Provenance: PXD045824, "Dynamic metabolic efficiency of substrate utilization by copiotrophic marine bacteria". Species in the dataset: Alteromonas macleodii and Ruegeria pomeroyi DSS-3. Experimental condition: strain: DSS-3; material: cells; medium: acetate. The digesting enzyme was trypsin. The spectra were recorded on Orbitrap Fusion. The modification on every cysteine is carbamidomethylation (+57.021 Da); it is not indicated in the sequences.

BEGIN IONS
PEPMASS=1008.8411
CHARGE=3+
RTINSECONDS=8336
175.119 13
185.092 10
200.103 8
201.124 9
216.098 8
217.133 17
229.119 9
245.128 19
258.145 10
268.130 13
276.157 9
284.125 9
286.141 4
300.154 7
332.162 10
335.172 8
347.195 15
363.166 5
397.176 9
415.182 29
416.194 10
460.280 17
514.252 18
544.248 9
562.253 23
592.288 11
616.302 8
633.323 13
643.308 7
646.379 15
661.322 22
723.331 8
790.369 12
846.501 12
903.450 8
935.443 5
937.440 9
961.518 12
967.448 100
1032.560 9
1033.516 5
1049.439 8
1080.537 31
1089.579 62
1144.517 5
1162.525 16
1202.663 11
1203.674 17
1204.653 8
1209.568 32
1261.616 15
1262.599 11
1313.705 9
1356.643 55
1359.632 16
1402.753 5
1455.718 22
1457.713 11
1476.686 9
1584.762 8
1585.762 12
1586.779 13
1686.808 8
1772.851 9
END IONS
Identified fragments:
a2: 201.124
int TGG: 216.098
b2: 229.119
a3: 258.145
b3-H2O: 268.130
y2: 276.157
int EGP: 284.125
b3: 286.141
y3: 347.195
int TGGF: 363.166
y4: 460.280
y6: 646.379
y8: 846.501
y9: 961.518
y10: 1032.560
b10: 1049.439
y11: 1089.579
b11-H2O: 1144.517
b11: 1162.525
y12: 1202.663
y12 iso1: 1203.674
y13-NH3: 1313.705
b15: 1476.686
Candidates:
- VEGPEGTSEYLVTGGFAQIGADSLSVLAEK: near certain, 98%
Modified residues: none
Chemical formula: C133H210N32O48
Precursor error: +1.3 ppm
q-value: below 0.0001
Source protein: ATP synthase epsilon chain (atpC, Q5LNP2)
Observed mass: 3023.501 Da
Probably co-isolated: FPSTEVFELPFMMTNAR (2+, m/z 1008.98): y1 175.119, b2 245.128, b3 332.162, b5 562.253, y5 592.288, b6 661.322, y6 723.331, y8 967.448, y9 1080.537, y11 1356.643, y12 1455.718, y13 1584.762